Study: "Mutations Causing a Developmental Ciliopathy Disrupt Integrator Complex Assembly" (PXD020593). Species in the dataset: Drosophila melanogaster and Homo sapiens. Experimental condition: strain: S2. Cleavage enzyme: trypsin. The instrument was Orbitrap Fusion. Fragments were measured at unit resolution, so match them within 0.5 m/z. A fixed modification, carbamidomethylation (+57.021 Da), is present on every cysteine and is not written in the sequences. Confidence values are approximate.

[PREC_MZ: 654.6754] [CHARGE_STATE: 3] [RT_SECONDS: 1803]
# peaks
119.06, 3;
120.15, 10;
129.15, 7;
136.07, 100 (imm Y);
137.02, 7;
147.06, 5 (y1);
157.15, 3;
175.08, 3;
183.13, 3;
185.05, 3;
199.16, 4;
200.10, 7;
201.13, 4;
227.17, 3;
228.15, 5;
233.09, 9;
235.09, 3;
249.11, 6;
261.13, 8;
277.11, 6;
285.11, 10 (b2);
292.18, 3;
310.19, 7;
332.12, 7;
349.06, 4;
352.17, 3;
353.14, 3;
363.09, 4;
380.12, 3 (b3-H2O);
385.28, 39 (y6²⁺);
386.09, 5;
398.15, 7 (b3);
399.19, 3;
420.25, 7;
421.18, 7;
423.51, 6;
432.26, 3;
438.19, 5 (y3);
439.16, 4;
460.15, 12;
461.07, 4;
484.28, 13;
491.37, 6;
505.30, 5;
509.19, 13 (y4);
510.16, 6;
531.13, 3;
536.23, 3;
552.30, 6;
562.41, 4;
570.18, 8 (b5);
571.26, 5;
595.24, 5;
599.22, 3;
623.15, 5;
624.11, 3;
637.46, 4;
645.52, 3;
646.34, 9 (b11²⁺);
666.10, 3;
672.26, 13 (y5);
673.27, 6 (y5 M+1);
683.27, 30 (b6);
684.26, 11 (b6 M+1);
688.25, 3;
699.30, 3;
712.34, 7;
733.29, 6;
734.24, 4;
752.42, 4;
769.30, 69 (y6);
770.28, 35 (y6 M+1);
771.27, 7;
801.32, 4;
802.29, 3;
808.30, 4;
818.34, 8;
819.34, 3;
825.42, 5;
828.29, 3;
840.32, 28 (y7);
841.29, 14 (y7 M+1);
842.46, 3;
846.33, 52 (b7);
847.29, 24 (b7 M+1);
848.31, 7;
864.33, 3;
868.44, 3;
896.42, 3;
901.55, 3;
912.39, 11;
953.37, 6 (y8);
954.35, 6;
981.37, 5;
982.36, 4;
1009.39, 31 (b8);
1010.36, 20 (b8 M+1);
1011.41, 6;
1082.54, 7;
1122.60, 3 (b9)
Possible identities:
- FHITALYYLAPYAQYK: near certain, 99%
PTMs: none
Calculated monoisotopic mass: 1961.0087 Da
Share of listed intensity explained: 59%
Protein match: 60S ribosome subunit biogenesis protein NIP7 homolog (anon-WO0118547.410, Q9VC28)
Organism: Drosophila melanogaster
Stretches of unproven order: F1-H2, T4-A5, Q14-Y15